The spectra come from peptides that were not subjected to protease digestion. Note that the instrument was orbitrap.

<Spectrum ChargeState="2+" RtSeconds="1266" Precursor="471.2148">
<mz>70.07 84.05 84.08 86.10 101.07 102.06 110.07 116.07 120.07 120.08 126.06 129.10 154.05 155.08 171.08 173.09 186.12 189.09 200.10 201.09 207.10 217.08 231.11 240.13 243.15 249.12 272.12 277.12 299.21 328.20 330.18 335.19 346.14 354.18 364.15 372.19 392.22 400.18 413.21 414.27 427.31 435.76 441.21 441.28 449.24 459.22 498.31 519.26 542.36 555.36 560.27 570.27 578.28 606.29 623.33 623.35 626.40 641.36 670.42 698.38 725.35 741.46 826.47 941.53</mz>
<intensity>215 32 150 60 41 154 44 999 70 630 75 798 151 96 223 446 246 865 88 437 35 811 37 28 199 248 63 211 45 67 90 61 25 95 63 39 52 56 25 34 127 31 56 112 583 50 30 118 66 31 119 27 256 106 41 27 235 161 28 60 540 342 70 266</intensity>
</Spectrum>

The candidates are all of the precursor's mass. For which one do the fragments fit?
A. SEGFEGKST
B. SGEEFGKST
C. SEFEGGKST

The answer is C.

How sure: confident, 99%
Annotated peaks: 189.09 a2, 217.08 b2, 120.08 Imm-F, 449.24 y5, 725.35 y7, 578.28 y6, 243.15 int GGK, 102.06 y1-H2O, 84.08 Imm-K-NH3, 560.27 y6-H2O, 354.18 y7-H2O++, 330.18 int GGKS, 120.07 y1, 364.15 b3, 335.19 y3, 392.22 y4, 372.19 int EGGK, 207.10 y2, 84.05 Imm-E-H2O, 346.14 b3-H2O
Another precursor seems to contribute: AEAQKLGKP (2+, m/z 471.28): 116.07 y1, 201.09 b2, 272.12 b3, 400.18 b4, 414.27 y4, 641.36 b6, 670.42 y6, 698.38 b7, 741.46 y7, 826.47 b8